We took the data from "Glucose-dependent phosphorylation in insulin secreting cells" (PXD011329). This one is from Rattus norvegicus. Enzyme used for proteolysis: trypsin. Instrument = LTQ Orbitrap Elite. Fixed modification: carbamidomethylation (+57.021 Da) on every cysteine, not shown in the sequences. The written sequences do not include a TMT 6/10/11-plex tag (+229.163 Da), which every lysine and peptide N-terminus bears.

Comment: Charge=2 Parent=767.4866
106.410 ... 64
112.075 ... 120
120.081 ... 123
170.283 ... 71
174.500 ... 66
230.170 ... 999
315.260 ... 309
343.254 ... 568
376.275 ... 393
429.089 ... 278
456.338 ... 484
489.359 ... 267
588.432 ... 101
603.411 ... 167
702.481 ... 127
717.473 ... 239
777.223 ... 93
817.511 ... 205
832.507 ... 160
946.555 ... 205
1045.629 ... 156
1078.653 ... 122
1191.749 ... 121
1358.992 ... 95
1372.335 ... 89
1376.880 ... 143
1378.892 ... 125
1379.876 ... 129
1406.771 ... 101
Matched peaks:
376.275: y1 +K
489.359: y2 +L
588.432: y3 +V
717.473: y4 +E
832.507: y5 +D
1078.653: y7 +FV
1191.749: y8 +I
343.254: b1 +I
456.338: b2 +I
603.411: b3 +F
702.481: b4 +V
817.511: b5 +D
946.555: b6 +E
1045.629: b7 +V
315.260: a1
120.081: Imm-F
230.170: tag ion
Likeliest peptide: IIFVDEVLK
Match probability: 99%
Elemental formula: C68[13C]8H126N12[15N]2O18
Theoretical neutral mass: 1532.9584 Da
Mass error: +0.2 ppm
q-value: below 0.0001
Source protein: E3 ubiquitin-protein ligase UHRF1 (Uhrf1, Q7TPK1)
Organism: Rattus norvegicus
Order not shown by the fragments: none